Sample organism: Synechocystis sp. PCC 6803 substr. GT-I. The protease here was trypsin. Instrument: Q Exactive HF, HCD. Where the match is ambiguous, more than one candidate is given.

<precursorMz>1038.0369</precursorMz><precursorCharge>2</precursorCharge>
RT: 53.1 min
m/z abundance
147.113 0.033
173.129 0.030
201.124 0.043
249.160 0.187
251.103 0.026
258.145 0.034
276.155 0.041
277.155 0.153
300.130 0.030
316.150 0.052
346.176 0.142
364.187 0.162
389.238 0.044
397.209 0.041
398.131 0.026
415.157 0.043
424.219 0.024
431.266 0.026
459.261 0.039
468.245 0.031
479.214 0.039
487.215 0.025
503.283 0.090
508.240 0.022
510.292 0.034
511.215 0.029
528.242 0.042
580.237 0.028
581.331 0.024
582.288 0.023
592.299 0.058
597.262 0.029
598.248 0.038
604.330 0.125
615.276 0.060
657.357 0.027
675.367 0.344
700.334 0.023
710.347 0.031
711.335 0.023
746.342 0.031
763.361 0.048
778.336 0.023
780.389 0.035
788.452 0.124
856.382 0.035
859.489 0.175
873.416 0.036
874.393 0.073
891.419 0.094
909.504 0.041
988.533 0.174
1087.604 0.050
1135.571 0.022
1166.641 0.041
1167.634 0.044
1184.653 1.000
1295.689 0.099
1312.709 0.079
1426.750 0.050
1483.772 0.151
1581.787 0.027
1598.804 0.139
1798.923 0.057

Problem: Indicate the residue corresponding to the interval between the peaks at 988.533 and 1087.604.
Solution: It works out to 99.071, which fits valine (V) (residue mass 99.068).

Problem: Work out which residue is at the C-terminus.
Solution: Lysine, symbol K.

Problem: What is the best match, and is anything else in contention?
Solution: LYSLDGNQPVEAIATNLEK
Estimated probability: 0.99
Next best: none close

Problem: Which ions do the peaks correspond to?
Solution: 147.113 (y1) | 276.155 (y2) | 389.238 (y3) | 503.283 (y4) | 604.330 (y5) | 675.367 (y6) | 788.452 (y7) | 859.489 (y8) | 988.533 (y9) | 1087.604 (y10) | 1184.653 (y11) | 1312.709 (y12) | 1426.750 (y13) | 1483.772 (y14) | 1598.804 (y15) | 1798.923 (y17) | 277.155 (b2) | 364.187 (b3) | 592.299 (b5) | 763.361 (b7) | 891.419 (b8) | 258.145 (y2-H2O) | 657.357 (y6-H2O) | 1166.641 (y11-H2O) | 1167.634 (y11-NH3) | 1295.689 (y12-NH3) | 1581.787 (y15-NH3) | 346.176 (b3-H2O) | 459.261 (b4-H2O) | 746.342 (b7-NH3) | 873.416 (b8-H2O) | 874.393 (b8-NH3) | 249.160 (a2) | 173.129 (int SL-CO) | 201.124 (int SL) | 251.103 (int YS) | 300.130 (int GNQ) | 316.150 (int SLD) | 397.209 (int PVEA) | 415.157 (int DGNQ) | 479.214 (int YSLD) | 510.292 (int PVEAI) | 581.331 (int PVEAIA)

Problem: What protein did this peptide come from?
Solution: Adenylate kinase 1 (adk1, P73302), residues 165 to 183.

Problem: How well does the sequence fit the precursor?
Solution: The expected m/z is 1038.0364, making the error +0.5 ppm.

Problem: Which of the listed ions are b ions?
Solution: b2, b3, b5, b7 and b8.